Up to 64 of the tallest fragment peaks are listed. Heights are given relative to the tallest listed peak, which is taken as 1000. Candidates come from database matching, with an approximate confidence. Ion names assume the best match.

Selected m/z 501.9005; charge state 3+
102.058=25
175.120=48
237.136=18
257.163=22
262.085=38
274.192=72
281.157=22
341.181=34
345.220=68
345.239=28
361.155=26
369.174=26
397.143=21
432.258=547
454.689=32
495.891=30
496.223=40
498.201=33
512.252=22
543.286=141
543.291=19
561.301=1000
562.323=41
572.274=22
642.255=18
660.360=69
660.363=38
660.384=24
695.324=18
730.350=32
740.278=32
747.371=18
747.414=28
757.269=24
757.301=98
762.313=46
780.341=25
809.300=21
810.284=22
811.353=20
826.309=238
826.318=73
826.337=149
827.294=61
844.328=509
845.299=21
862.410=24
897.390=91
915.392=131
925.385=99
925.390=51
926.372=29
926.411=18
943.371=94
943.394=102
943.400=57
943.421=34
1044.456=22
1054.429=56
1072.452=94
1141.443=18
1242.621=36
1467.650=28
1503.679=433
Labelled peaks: 175.120 y1 +R; 274.192 y2 +V; 345.220 y3 +A; 432.258 y4 +S; 561.301 y5 +E; 281.157 y5 2+; 660.363 y6 +V; 747.414 y7 +S; 862.410 y8 +D; 572.274 y11 2+ +HGS; 1242.621 y12 +V; 695.324 y13 2+ +M[+15.9949]; 262.085 b2 +NM[+15.9949]; 361.155 b3 +V; 642.255 b6 +HGS; 757.301 b7 +D; 844.328 b8 +S; 943.394 b9 +V; 1072.452 b10 +E; 257.163 y2-NH3; 543.291 y5-H2O; 740.278 b7-NH3; 826.318 b8-H2O; 827.294 b8-NH3; 925.385 b9-H2O; 926.372 b9-NH3; 1054.429 b10-H2O; 1141.443 b11-H2O; 495.891 precursor-H2O 3+; 496.223 precursor-NH3 3+; 237.136 internal VH
Top candidate: NM[+15.9949]VHGSDSVESAVR - firm, 99%
Modifications: oxidation on M2; Formula: C59H98N20O24S; Species: Fasciola hepatica; Residues whose order the peaks leave open: H4-S6

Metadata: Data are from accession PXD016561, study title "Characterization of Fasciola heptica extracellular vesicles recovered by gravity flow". The sample derives from Fasciola hepatica. Recorded for this sample: material: extracellular vesicles from excretory-secretory products; time: adult stage, 5 h culture; extract: gravity flow dialysis isolation. The sample was digested using trypsin.